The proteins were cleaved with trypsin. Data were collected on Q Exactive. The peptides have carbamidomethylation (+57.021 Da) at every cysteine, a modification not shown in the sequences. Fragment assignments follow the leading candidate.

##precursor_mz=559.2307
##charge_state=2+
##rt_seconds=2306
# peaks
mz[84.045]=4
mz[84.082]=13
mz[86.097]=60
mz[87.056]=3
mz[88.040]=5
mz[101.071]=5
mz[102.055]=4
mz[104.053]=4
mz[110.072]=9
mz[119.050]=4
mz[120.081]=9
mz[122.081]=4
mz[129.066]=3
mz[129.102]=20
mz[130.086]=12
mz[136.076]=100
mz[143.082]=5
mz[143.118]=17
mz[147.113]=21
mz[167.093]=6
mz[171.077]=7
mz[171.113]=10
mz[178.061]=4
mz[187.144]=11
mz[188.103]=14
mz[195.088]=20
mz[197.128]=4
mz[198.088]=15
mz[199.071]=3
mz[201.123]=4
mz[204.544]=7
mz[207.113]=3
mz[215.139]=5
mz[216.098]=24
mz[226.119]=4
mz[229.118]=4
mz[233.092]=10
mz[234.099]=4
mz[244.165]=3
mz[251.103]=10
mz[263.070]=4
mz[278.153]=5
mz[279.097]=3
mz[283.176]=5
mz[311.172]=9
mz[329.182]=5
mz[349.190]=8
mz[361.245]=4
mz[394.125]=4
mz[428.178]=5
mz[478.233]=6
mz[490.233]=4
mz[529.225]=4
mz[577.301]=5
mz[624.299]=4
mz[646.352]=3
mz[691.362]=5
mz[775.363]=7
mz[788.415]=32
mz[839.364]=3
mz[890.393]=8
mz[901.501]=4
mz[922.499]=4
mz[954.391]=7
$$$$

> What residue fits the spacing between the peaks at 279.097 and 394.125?
Gap 115.028: aspartate (D), residue mass 115.027.

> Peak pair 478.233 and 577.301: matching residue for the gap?
The step is 99.068; valine (V) has residue mass 99.068 and matches it.

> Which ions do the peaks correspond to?
* 147.11 = y1 +K
* 278.15 = y2 +M
* 349.19 = y3 +A
* 478.23 = y4 +E
* 577.30 = y5 +V
* 839.36 = y7 +DM[Oxidation]
* 954.39 = y8 +D
* 279.10 = b2 +YD
* 394.13 = b3 +D
* 129.10 = y1-H2O
* 130.09 = y1-NH3
* 775.36 = y7-CH4SO
* 890.39 = y8-CH4SO
* 251.10 = a2
* 84.05 = immonium E-H2O
* 84.08 = immonium K-NH3
* 88.04 = immonium D
* 102.06 = immonium E
* 104.05 = immonium M
* 136.08 = immonium Y

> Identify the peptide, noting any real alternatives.
YDDM[Oxidation]VEAMK 99%
Likely also present: NTLPSNETLK, charge 2, m/z 558.80; its peaks: b2 216.10, b3 329.18, y3 361.25, y6 691.36, y7 788.42, y8 901.50